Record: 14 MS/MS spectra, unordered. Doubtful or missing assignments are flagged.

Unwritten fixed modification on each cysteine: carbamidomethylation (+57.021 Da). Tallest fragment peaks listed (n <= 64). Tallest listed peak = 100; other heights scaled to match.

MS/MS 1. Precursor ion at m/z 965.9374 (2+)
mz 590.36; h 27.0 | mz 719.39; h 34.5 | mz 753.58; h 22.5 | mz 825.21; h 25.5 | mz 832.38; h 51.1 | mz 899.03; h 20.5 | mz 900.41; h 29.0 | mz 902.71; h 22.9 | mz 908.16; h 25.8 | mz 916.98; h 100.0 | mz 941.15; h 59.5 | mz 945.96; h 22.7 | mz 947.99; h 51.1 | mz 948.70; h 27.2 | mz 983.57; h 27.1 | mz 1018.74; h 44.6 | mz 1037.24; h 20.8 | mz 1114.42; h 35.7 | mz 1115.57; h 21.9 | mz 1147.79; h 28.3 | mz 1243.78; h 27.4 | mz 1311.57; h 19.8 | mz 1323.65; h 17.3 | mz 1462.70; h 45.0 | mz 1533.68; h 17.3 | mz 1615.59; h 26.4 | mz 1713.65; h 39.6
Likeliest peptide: S[Phospho]TEASLDEWLEGTTLAK
Match probability: 0.85
Runners-up: ST[Phospho]EASLDEWLEGTTLAK, probability 0.10; STEAS[Phospho]LDEWLEGTTLAK, probability 0.05
These differ only in where the modification sits.
Calculated mass: 1929.8609 Da
Bond coverage: 8 of 16
Protein: Translocon-associated protein subunit alpha (At2g21160, P45434)
Taxon: Arabidopsis thaliana
Marked peaks under the best match: 590.36 y6 | 719.39 y7 | 832.38 y8 | 1018.74 y9 | 1147.79 y10 | 1462.70 y13 | 1533.68 y14 | 1713.65 b15 | 1114.42 b10-H3PO4 | 1243.78 b11-H3PO4 | 1323.65 b11-H2O | 1615.59 b15-H3PO4 | 916.98 parent-H3PO4^2 | 1115.57 b10-H3PO4 isotope

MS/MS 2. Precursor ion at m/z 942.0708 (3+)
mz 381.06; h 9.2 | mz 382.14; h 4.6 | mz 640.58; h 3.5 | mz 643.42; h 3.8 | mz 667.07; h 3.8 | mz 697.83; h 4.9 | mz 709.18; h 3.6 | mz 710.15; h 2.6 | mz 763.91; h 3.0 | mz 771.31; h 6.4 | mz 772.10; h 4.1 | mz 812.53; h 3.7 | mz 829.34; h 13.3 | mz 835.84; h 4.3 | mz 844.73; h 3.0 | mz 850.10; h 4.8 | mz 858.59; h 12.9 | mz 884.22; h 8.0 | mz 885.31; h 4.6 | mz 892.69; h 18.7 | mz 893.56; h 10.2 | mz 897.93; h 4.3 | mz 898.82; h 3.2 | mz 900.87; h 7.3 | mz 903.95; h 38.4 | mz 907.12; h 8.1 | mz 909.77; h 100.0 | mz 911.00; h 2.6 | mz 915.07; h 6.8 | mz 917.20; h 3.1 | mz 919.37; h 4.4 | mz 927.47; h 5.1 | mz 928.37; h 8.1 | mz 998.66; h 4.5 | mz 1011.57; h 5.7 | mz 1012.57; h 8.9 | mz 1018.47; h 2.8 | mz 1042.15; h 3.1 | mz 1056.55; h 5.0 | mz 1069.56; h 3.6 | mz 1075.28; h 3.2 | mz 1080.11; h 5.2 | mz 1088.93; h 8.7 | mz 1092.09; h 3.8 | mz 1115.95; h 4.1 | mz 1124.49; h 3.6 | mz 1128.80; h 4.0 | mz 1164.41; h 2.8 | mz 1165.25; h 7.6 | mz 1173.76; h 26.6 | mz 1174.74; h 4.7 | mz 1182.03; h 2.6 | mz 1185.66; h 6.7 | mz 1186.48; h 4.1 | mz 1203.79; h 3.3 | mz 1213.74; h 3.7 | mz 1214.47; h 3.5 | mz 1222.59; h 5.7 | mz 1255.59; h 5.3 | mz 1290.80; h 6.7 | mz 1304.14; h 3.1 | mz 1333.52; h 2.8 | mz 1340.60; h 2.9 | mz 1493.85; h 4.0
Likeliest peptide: VEREEGELS[Phospho]PNGDFEEDNFAVYAK
Match probability: 0.99
Runners-up: none close
Calculated mass: 2823.1913 Da
Bond coverage: 9 of 23
Marked peaks: 381.06 y3 | 812.53 y7 | 927.47 y8 | 1056.55 y9 | 1185.66 y10 | 858.59 y15^2 | 643.42 b5 | 829.34 b7 | 1304.14 b22^2 | 1011.57 b9-H3PO4 | 640.58 b12-H3PO4^2 | 697.83 b13-H3PO4^2 | 771.31 b14-H3PO4^2 | 835.84 b15-H3PO4^2 | 900.87 b16-H3PO4^2 | 1088.93 b19-H3PO4^2 | 1173.76 b21-H3PO4^2 | 1290.80 b23-H3PO4^2 | 909.77 parent-H3PO4^3 | 1186.48 y10 isotope

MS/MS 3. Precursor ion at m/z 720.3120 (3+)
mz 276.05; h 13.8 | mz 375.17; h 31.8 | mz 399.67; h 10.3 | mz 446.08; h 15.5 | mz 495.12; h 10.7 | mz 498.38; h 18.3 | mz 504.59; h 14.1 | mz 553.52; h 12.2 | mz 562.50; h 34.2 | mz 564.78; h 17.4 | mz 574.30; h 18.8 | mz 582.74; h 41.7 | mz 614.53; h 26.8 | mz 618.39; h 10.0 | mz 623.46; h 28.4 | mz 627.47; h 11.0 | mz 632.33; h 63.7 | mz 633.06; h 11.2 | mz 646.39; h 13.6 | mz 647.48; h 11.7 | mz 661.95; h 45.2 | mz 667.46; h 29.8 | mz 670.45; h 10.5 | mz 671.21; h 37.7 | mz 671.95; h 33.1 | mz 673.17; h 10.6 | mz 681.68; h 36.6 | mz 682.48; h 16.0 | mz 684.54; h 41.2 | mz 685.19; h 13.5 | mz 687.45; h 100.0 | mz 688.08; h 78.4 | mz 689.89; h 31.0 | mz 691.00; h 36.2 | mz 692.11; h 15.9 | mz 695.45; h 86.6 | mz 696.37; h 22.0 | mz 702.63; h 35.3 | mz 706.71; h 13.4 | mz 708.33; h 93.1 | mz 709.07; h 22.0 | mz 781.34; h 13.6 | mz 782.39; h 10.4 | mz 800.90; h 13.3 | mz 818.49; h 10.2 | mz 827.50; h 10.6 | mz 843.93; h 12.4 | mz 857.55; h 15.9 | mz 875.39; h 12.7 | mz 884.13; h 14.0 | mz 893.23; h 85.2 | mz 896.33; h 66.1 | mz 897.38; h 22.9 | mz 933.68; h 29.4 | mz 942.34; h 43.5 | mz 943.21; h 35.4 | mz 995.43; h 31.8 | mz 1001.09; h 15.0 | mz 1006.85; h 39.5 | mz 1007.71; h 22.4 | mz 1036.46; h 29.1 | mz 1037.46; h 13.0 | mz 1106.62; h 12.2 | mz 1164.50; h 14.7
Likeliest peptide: ASTEKEGDSMQVDS[Phospho]PAAVEK
Match probability: 0.99
Runners-up: none close
Calculated mass: 2157.9137 Da
Bond coverage: 12 of 19
Marked peaks: 276.05 y2 | 375.17 y3 | 446.08 y4 | 614.53 y6 | 781.34 y7 | 896.33 y8 | 995.43 y9 | 498.38 y9^2 | 562.50 y10^2 | 671.21 y12^2 | 1001.09 y18^2 | 646.39 b6 | 818.49 b8 | 1036.46 b10 | 1164.50 b11 | 582.74 b11^2 | 632.33 b12^2 | 689.89 b13^2 | 857.55 b16^2 | 942.34 b18^2 | 1006.85 b19^2 | 708.33 y14-H3PO4^2 | 685.19 b7-H2O | 623.46 b12-H2O^2 | 843.93 b17-H3PO4^2 | 893.23 b17^2 or b18-H3PO4^2 | 687.45 parent-H3PO4^3 | 1037.46 b10 isotope

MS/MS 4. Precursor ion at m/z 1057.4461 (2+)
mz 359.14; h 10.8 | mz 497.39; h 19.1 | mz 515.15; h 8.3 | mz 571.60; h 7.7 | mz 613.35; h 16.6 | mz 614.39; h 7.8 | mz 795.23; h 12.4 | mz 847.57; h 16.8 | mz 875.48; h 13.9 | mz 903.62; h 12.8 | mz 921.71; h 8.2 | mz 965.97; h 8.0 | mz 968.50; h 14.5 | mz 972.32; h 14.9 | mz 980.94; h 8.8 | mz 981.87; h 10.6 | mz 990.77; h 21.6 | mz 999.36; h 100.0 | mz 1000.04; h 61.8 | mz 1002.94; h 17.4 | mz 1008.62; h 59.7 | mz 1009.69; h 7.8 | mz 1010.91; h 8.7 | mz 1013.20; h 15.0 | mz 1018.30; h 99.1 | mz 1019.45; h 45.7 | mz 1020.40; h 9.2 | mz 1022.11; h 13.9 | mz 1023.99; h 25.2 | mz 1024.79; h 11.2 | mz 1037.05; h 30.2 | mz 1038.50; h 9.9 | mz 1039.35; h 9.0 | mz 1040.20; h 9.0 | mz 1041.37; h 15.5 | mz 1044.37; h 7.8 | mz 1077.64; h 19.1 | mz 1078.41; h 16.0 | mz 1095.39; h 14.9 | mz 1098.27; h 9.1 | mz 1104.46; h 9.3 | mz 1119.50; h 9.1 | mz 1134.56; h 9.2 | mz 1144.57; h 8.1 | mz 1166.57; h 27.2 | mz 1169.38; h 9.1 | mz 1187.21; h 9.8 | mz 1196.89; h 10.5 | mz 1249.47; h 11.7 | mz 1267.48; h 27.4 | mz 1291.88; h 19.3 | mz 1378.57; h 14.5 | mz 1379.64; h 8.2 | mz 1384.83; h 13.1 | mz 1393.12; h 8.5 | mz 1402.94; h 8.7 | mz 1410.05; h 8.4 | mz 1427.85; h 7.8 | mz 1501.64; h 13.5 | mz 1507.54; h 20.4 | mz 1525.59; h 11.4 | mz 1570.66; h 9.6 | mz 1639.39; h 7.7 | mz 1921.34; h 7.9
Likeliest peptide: GFGNNVEETFGSYVSS[Phospho]PSR
Match probability: 0.65
Runners-up: GFGNNVEETFGSYVS[Phospho]SPSR, probability 0.20; GFGNNVEETFGSYVSSPS[Phospho]R, probability 0.05
These differ only in where the modification sits.
Marked peaks under the best match: 613.35 y5 | 875.48 y7 | 1019.45 y9 | 1166.57 y10 | 1267.48 y11 | 1525.59 y13 | 847.57 b8 | 1501.64 b14 | 614.39 y6-H3PO4 | 1378.57 y12-H2O | 1427.85 y13-H3PO4 | 1134.56 b11-H2O | 1570.66 b15-H2O | 359.14 b4-NH3 or y3 | 1008.62 parent-H3PO4^2 | 1020.40 y9 isotope

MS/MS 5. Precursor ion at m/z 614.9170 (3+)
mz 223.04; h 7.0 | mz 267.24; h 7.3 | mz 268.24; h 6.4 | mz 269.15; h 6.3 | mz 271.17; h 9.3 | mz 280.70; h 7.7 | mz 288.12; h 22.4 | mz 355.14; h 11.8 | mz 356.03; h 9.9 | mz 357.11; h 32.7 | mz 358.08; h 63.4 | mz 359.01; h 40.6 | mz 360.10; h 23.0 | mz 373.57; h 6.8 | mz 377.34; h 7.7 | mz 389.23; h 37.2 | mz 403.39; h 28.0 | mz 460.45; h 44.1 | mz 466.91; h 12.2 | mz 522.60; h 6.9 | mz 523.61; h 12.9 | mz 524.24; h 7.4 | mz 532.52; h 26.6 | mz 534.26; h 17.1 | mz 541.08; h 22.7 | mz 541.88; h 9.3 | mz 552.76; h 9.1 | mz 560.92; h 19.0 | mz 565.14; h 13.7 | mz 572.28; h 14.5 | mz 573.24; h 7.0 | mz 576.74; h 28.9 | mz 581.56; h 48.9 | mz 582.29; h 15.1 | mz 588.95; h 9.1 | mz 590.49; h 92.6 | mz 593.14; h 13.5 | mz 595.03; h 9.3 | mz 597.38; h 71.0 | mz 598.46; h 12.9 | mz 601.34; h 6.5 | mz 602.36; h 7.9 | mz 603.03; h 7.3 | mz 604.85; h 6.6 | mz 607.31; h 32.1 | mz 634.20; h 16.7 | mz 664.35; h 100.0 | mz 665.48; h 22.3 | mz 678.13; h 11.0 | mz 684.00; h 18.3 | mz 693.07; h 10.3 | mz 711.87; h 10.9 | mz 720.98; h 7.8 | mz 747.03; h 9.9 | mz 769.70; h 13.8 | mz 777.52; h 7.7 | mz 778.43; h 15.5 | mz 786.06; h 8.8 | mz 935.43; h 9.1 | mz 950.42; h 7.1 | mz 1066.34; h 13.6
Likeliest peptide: SS[Phospho]SSGNYDGMLGFGDLR
Match probability: 0.25
Runners-up: SSSS[Phospho]GNYDGMLGFGDLR, probability 0.25; SSS[Phospho]SGNYDGMLGFGDLR, probability 0.25; S[Phospho]SSSGNYDGMLGFGDLR, probability 0.15
These differ only in where the modification sits.
Marked peaks under the best match: 288.12 y2 | 403.39 y3 | 460.45 y4 | 607.31 y5 | 664.35 y6 | 777.52 y7 | 389.23 y7^2 | 935.43 b9 | 1066.34 b10 | 590.49 b11^2 | 720.98 b14^2 | 778.43 b15^2 | 271.17 y2-NH3 | 711.87 b14-H2O^2 | 541.08 y10^2 or b11-H3PO4^2 | 786.06 b16-H3PO4^2 or y15-H2O^2 | 665.48 y6 isotope

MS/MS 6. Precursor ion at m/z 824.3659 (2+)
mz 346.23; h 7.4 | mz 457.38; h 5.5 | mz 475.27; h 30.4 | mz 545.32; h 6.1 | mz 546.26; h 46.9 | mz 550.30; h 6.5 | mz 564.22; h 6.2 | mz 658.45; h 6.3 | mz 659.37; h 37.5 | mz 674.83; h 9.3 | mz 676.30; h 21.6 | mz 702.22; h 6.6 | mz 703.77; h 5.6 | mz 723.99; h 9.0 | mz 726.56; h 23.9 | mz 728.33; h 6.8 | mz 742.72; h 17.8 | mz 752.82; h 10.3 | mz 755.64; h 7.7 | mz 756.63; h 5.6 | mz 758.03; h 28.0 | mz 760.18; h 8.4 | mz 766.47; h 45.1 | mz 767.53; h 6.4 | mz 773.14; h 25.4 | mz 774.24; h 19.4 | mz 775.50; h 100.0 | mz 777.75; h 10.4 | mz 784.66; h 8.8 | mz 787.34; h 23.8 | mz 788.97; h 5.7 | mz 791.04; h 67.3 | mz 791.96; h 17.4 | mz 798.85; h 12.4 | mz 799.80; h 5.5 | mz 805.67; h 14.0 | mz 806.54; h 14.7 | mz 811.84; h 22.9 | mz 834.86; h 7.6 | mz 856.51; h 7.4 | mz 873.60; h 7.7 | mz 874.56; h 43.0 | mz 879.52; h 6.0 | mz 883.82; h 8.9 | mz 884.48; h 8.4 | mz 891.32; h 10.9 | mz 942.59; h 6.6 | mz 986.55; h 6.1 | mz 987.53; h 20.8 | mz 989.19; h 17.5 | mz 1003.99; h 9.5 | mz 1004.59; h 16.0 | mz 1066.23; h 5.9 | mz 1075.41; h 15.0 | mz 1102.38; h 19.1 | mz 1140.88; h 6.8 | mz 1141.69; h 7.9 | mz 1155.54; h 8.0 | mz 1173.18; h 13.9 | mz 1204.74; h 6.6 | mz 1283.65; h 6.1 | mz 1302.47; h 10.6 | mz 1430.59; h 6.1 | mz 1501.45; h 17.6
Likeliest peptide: NSYS[Phospho]ELSQIAEQAK
Match probability: 0.98
Runners-up: none close
Calculated mass: 1646.7189 Da
Bond coverage: 11 of 13
Marked peaks: 346.23 y3 | 475.27 y4 | 546.26 y5 | 659.37 y6 | 787.34 y7 | 874.56 y8 | 987.53 y9 | 1283.65 y11 | 723.99 y12^2 | 774.24 b6 | 1102.38 b9 | 1302.47 b11 | 1430.59 b12 | 1501.45 b13 | 856.51 y8-H2O | 674.83 y12-H3PO4^2 | 676.30 b6-H3PO4 | 891.32 b8-H3PO4 | 1004.59 b9-H3PO4 | 1075.41 b10-H3PO4 | 1155.54 b10-H2O | 775.50 parent-H3PO4^2

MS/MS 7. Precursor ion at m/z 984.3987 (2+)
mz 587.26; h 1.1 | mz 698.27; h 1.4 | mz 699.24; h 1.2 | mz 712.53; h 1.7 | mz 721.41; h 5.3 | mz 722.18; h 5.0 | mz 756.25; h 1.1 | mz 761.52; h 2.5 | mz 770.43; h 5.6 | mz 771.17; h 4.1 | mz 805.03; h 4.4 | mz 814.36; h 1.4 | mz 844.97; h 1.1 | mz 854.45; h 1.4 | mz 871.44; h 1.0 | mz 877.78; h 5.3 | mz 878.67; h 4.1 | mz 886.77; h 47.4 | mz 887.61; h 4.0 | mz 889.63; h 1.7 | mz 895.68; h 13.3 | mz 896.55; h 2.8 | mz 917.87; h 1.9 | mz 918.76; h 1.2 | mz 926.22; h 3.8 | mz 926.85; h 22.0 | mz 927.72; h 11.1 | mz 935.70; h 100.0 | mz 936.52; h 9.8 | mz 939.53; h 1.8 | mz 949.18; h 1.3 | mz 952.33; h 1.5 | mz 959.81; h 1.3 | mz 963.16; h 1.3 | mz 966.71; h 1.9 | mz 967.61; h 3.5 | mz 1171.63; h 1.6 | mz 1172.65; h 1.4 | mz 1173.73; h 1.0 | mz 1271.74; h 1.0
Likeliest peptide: NFS[Phospho]PGDVS[Phospho]DREAKETR
Match probability: 0.55
Runners-up: NFS[Phospho]PGDVSDREAKET[Phospho]R, probability 0.30
These differ only in where the modification sits.
Marked peaks under the best match: 770.43 y13^2 | 721.41 y13-H3PO4^2 | 761.52 y13-H2O^2 | 805.03 y14-H3PO4^2 | 699.24 b7-H3PO4 | 935.70 parent-H3PO4^2

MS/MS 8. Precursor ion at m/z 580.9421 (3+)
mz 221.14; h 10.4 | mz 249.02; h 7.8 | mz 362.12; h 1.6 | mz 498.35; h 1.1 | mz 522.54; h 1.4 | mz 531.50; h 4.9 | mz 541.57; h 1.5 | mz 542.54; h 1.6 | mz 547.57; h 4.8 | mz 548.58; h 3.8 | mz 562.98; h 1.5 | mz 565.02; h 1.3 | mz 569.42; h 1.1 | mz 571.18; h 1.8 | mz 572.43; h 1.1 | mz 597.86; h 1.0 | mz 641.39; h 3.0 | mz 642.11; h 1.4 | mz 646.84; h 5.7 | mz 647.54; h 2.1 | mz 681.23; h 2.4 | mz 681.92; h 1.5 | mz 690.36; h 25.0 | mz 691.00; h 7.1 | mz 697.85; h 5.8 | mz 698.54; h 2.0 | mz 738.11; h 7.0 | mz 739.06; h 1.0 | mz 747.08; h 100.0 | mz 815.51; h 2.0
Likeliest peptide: TFISPLS[Phospho]PHKS[Phospho]PAAK
Match probability: 0.85
Runners-up: none close
Calculated mass: 1739.8049 Da
Bond coverage: 4 of 14
Marked peaks: 681.23 y6 | 646.84 y11^2 | 690.36 y12^2 | 747.08 y13^2 | 249.02 b2 | 697.85 y13-H3PO4^2 | 221.14 a2

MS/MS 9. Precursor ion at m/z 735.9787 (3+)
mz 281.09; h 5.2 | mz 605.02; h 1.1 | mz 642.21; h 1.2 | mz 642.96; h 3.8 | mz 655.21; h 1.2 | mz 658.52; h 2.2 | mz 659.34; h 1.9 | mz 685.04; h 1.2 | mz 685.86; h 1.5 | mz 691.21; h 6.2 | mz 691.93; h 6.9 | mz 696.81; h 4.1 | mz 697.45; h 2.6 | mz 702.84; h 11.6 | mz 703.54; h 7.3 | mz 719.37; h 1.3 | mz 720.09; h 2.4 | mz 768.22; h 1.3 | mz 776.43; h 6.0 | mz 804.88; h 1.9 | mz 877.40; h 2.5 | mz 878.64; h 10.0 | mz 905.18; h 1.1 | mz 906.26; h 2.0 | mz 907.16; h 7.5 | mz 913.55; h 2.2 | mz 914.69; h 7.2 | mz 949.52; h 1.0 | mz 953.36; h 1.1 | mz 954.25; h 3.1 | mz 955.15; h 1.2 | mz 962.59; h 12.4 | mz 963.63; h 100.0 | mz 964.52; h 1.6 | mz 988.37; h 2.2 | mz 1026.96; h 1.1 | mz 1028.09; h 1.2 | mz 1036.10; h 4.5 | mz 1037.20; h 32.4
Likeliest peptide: KVEEAKDESSDDAGM[Oxidation]M[Oxidation]GLFD
Match probability: 0.90
Runners-up: none close
Calculated mass: 2204.9089 Da
Bond coverage: 6 of 19
Protein: Uncharacterized protein (AXX17_At3g31080, A0A178V925)
Taxon: Arabidopsis thaliana
Marked peaks: 281.09 y2 | 988.37 y9 | 702.84 b13^2 | 878.64 b16^2 | 907.16 b17^2 | 963.63 b18^2 | 1037.20 b19^2 | 658.52 b12-H2O^2

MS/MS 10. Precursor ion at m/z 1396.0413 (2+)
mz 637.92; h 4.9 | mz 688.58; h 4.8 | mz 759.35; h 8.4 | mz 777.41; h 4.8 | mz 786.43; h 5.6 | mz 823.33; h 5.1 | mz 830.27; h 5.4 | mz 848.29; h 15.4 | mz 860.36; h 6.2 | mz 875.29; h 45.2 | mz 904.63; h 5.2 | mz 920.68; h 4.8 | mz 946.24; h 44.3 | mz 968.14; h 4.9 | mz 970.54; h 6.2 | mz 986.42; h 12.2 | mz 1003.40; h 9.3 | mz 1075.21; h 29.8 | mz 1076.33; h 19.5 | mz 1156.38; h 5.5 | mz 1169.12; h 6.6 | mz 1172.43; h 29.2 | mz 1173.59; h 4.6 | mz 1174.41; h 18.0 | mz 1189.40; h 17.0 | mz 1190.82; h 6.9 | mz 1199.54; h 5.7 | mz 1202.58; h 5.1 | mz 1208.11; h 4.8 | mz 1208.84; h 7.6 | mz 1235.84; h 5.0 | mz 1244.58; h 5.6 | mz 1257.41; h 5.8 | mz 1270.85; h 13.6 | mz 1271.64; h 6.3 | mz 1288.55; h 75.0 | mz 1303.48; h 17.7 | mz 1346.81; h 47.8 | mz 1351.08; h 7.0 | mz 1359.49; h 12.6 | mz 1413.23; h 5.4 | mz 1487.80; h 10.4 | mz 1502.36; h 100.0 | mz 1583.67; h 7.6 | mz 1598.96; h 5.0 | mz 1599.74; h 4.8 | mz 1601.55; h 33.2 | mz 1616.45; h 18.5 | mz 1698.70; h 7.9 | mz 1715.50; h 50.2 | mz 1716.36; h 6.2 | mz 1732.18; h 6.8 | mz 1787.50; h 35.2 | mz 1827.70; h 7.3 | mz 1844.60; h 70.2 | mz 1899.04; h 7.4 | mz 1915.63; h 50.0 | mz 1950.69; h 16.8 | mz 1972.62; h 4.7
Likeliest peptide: none found

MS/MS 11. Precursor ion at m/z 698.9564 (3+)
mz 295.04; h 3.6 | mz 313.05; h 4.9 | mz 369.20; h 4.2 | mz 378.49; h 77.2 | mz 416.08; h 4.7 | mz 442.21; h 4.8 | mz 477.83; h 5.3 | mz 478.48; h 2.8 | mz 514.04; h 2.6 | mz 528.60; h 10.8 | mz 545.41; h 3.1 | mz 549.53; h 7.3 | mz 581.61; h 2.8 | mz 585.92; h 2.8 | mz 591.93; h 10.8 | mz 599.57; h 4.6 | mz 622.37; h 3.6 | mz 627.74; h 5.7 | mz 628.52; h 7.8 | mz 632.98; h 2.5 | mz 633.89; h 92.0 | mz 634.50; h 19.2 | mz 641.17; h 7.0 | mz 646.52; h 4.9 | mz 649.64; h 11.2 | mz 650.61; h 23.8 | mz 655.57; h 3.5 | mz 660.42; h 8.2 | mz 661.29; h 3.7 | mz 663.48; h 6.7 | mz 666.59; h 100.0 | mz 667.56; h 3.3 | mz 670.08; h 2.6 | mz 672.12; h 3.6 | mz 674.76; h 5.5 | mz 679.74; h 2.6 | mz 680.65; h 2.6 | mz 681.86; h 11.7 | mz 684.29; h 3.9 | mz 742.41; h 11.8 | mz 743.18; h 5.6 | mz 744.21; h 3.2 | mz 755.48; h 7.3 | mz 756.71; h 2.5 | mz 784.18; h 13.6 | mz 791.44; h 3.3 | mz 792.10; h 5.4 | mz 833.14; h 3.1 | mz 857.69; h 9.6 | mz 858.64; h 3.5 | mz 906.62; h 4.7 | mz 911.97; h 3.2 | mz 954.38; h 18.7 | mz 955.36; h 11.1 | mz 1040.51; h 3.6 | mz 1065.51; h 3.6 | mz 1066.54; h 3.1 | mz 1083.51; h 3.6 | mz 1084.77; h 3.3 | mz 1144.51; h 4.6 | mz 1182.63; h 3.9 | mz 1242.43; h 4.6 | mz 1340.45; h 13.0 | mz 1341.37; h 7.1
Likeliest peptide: GKFT[Phospho]S[Phospho]DEDNADPEVVRR
Match probability: 0.95
Runners-up: none close
Calculated mass: 2093.8456 Da
Bond coverage: 4 of 16
Marked peaks: 755.48 y6 | 378.49 y6^2 | 585.92 y10^2 | 650.61 y11^2 | 791.44 y13^2 | 1340.45 b11 | 742.41 y13-H3PO4^2 | 906.62 y15-H3PO4^2 | 416.08 b4-H3PO4 | 1242.43 b11-H3PO4 | 911.97 b16-H3PO4^2 | 528.60 y9^2 or b9-H3PO4^2 | 784.18 b13^2 or b14-H3PO4^2 | 666.59 parent-H3PO4^3 | 1341.37 b11 isotope

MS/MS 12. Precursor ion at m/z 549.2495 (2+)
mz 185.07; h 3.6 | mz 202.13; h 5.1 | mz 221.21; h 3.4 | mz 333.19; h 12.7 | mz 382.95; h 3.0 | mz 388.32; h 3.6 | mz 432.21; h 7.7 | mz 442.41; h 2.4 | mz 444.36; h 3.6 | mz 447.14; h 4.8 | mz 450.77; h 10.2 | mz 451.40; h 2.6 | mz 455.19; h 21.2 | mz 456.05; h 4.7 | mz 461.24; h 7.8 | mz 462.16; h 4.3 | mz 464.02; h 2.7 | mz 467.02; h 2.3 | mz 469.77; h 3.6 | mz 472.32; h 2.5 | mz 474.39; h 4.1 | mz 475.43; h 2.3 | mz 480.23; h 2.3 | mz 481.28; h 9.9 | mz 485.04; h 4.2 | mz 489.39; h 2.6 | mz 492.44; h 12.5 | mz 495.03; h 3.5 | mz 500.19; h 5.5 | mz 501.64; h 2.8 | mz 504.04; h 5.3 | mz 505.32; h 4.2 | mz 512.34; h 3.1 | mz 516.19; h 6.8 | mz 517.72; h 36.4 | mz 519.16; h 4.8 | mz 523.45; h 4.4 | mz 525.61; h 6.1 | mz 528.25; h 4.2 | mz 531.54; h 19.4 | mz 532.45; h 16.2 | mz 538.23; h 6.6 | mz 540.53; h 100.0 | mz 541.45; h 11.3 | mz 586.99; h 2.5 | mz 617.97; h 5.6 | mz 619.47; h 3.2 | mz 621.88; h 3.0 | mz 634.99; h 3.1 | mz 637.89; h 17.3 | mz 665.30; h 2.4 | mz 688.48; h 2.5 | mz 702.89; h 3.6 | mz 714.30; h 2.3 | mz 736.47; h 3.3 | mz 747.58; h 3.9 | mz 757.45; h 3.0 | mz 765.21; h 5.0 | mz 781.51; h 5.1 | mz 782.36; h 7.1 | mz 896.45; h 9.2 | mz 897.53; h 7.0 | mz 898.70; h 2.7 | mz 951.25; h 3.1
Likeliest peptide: NSDYEGVWK
Match probability: 0.98
Runners-up: none close
Calculated mass: 1096.4825 Da
Bond coverage: 8 of 8
Marked peaks: 333.19 y2 | 432.21 y3 | 489.39 y4 | 781.51 y6 | 896.45 y7 | 492.44 y8^2 | 202.13 b2 | 480.23 b4 | 765.21 b7 | 951.25 b8 | 472.32 y4-NH3 | 185.07 b2-NH3 | 540.53 parent-H2O^2

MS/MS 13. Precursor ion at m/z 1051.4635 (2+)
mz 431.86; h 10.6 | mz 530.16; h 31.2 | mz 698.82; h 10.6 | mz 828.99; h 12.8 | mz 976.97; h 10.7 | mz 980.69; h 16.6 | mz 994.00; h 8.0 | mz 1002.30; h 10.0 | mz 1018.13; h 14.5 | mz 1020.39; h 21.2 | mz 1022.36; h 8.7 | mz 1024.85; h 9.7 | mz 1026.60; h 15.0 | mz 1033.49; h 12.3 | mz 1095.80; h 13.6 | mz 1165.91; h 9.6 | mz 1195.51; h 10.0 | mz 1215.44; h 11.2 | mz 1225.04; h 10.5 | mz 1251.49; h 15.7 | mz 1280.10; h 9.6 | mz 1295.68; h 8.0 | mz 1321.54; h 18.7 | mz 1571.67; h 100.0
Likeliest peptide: not identified

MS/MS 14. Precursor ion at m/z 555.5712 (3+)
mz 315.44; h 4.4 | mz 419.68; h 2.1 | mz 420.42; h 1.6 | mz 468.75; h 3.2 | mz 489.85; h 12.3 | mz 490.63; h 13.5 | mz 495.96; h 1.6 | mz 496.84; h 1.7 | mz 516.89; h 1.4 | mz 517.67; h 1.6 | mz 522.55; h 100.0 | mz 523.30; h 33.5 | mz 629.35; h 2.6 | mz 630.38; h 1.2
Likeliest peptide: WKGNGS[Phospho]CFPNVYR
Match probability: 0.20
Runners-up: WKGNGSCFPNVY[Phospho]R, probability 0.10
These differ only in where the modification sits.
Marked peaks under the best match: 522.55 parent-H3PO4^3

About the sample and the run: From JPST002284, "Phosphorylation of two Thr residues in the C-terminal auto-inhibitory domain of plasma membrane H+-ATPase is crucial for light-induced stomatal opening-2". Biological source: Arabidopsis thaliana. Phosphoproteome analysis of Arabidopsis guard cell protoplasts from wild type and phot1-5 phot2-1 mutant, kept under red light with or without a blue light pulse. The aim is to find which H+-ATPase sites are phosphorylated in response to blue light in a phototropin-dependent way. The digestion used trypsin. MS instrument: LTQ Orbitrap. MS2 resolution: low (0.5 m/z tolerance).